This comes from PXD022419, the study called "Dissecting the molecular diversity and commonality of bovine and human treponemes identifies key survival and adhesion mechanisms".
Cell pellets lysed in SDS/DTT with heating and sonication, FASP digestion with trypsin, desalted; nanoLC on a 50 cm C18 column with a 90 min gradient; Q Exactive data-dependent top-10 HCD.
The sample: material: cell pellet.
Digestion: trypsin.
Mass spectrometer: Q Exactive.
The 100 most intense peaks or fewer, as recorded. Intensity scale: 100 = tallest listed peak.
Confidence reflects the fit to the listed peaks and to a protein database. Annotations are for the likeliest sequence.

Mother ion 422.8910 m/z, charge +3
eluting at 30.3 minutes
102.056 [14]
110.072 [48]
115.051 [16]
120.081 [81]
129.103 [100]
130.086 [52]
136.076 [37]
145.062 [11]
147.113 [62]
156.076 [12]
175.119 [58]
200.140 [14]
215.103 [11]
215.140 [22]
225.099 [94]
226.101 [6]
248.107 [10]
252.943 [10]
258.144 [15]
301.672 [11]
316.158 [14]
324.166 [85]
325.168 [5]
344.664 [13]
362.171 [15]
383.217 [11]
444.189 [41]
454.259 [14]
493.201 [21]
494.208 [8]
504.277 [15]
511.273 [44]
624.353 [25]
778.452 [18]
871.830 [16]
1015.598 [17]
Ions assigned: 110.072 Imm-H; 115.051 b(2); 175.119 y(1); 383.217 y(3); 454.259 y(4); 511.273 y(5); 624.353 y(6)
Leading candidate: GGSGDVAVLGAAHR
Posterior probability: 90%
Other candidates: n/a
Chemical formula: C52H87N19O18; Calculated mass: 1265.6476 Da; Mass error: +2.8 ppm; Matched intensity: 21%; Backbone bonds with an ion: 6 of 13; Neutral mass: 1265.651 Da; Residues whose order the peaks leave open: S3-V8, A12-H13